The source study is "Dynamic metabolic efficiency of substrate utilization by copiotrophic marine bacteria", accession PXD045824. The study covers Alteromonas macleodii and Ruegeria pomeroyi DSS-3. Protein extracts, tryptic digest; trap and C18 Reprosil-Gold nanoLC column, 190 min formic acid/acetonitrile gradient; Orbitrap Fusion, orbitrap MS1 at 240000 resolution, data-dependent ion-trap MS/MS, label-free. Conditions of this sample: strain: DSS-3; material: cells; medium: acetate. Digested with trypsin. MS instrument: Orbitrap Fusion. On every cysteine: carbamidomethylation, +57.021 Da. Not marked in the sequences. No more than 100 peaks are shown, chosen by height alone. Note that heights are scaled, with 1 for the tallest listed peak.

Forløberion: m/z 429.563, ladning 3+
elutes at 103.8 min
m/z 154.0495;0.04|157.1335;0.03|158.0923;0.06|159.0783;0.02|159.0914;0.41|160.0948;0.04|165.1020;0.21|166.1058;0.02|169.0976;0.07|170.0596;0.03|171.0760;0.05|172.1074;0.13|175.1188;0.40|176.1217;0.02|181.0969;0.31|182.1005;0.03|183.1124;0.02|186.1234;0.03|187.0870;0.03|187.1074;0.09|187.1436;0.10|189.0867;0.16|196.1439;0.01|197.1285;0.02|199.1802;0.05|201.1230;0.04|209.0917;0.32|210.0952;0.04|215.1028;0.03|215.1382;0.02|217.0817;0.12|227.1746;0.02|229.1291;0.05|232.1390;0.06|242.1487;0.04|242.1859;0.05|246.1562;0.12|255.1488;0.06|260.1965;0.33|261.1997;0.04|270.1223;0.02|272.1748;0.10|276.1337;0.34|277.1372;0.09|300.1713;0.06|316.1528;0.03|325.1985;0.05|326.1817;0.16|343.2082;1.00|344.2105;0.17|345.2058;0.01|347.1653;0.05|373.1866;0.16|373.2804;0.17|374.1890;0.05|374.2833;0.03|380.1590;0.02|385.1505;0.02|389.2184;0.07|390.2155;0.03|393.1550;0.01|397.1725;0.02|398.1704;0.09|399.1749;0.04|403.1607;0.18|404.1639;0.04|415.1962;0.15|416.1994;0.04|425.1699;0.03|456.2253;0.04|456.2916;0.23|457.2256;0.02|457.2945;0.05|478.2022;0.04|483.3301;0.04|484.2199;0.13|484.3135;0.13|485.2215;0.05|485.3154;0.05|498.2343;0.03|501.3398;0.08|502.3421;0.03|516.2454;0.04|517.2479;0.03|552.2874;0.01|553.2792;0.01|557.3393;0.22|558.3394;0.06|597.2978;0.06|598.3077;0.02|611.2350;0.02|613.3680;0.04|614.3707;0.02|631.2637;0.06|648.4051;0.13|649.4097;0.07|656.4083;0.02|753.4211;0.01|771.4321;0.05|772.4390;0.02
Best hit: SEWLDVTLPAR
Posterior probability: 0.99
Modifications: none
Chemical formula: C58H91N15O18
Share of listed intensity explained: 53%
Backbone bonds with an ion: 9 of 10
Fragment ions: 158.0923 -> y1-NH3; 159.0914 -> imm. W; 160.0948 -> imm. W+i; 169.0976 -> int(PA); 172.1074 -> y3^2; 175.1188 -> y1; 176.1217 -> y1+i; 183.1124 -> int(VT-H2O); 187.1074 -> int(DV-CO); 187.1436 -> int(TL-CO); 189.0867 -> a2; 197.1285 -> int(TL-H2O); 201.1230 -> int(VT); 215.1028 -> int(DV); 215.1382 -> int(TL); 217.0817 -> b2; 229.1291 -> y2-NH3; 246.1562 -> y2; 272.1748 -> int(WL-CO); 300.1713 -> int(WL); 316.1528 -> int(DVT); 325.1985 -> y3-H2O; 326.1817 -> y3-NH3; 343.2082 -> y3; 344.2105 -> y3+i; 385.1505 -> b3-H2O; 403.1607 -> b3; 404.1639 -> b3+i; 415.1962 -> int(WLD); 416.1994 -> int(WLD)+i; 456.2916 -> y4; 457.2945 -> y4+i; 498.2343 -> b4-H2O; 516.2454 -> b4; 517.2479 -> b4+i; 557.3393 -> y5; 558.3394 -> y5+i; 656.4083 -> y6; 753.4211 -> y7-H2O; 771.4321 -> y7; 772.4390 -> y7+i